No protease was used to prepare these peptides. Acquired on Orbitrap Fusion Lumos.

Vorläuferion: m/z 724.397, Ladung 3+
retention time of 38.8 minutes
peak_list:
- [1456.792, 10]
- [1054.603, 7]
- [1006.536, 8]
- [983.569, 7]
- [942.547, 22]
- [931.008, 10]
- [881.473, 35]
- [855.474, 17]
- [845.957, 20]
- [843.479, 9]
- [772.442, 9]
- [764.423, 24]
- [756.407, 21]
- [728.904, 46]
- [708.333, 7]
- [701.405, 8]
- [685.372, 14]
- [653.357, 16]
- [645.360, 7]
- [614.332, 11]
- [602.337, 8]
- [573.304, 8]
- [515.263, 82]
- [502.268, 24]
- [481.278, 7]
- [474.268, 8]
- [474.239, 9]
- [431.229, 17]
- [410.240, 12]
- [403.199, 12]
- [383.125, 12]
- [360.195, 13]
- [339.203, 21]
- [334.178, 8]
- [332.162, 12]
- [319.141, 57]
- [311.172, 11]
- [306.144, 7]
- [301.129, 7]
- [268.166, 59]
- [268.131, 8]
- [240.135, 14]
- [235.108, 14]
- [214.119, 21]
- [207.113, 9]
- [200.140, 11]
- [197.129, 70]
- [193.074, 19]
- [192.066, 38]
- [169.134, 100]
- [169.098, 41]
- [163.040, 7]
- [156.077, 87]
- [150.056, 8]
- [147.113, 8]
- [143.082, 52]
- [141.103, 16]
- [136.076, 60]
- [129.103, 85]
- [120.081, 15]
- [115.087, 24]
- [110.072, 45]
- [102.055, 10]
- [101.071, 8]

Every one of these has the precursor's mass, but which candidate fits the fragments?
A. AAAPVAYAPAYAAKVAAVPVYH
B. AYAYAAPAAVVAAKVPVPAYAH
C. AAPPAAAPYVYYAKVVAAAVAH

Candidate A. The b and y ion matches total 20 for A, 4 for B and 3 for C.

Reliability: very high, 99%
Assignments: 110.072 = imm H, 115.087 = a2, 136.076 = imm Y, 141.103 = int AP-CO, 143.082 = b2, 156.077 = y1, 169.098 = int AP, 169.134 = int PV-CO, 197.129 = int PV, 200.140 = int AK, 207.113 = int AY-CO, 214.119 = b3, 235.108 = int AY, 240.135 = int AAP, 268.166 = int APV, 301.129 = y2-H2O, 306.144 = int AYA, 311.172 = b4, 319.141 = y2, 332.162 = int YAP, 334.178 = int VAY, 339.203 = int AAPV, 360.195 = int PVY, 403.199 = int AYAP, 410.240 = b5, 431.229 = int PVAY, 474.239 = int PAYAA, 481.278 = b6, 502.268 = int PVAYA, 515.263 = y4, 614.332 = y5, 653.357 = y19+++, 685.372 = y6, 728.904 = y14++, 756.407 = y7, 764.423 = y15++, 845.957 = y16++, 855.474 = y8, 881.473 = y17++, 931.008 = y18++, 983.569 = y9, 1006.536 = y20-NH3++, 1054.603 = y10, 1456.792 = y14